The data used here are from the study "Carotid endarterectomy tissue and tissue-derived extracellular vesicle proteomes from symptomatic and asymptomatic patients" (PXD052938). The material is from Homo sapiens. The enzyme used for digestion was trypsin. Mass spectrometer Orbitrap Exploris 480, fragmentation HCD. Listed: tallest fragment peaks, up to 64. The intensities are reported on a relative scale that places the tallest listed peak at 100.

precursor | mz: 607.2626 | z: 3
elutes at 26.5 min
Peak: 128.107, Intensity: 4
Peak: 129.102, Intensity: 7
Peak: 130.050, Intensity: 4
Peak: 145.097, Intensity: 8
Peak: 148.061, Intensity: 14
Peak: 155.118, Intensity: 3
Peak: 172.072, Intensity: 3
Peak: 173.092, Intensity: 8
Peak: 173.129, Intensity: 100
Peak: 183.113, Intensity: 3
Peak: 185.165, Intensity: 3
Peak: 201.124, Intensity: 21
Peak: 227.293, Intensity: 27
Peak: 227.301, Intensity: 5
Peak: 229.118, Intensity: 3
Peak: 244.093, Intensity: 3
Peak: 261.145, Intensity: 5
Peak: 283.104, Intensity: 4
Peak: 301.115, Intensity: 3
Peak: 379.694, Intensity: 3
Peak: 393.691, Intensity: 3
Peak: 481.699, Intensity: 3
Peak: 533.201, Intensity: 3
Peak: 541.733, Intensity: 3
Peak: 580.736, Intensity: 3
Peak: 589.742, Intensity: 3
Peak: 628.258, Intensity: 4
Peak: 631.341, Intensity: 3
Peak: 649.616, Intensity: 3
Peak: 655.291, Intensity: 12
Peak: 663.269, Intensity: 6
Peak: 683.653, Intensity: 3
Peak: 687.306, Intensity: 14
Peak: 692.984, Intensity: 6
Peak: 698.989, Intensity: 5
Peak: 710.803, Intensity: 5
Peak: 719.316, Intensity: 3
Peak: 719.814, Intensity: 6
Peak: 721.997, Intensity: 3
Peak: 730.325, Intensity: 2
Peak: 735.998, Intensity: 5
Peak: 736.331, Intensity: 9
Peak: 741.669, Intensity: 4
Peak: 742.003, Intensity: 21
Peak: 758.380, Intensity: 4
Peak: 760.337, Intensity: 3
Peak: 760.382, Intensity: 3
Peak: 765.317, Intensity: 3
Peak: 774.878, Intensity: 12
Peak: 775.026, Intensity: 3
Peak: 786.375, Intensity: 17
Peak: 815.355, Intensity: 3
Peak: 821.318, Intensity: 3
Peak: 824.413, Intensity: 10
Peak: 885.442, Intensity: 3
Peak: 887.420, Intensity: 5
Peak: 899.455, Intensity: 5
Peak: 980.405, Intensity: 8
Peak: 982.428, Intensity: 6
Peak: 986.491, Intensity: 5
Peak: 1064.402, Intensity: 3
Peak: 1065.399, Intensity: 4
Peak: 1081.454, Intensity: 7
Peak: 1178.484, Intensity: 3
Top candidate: DGQVIN(-nh3)ETSQHHDDLE 0.35
Peak assignments:
130.050	y(1)-H2O
148.061	y(1)
261.145	y(2)
283.104	b(3)-H2O
301.115	b(3)
481.699	y(8)-H2O++
628.258	y(5)
710.803	y(12)++
760.337	y(13)++
765.317	y(6)
815.355	y(14)-H2O++
980.405	y(8)
1081.454	y(9)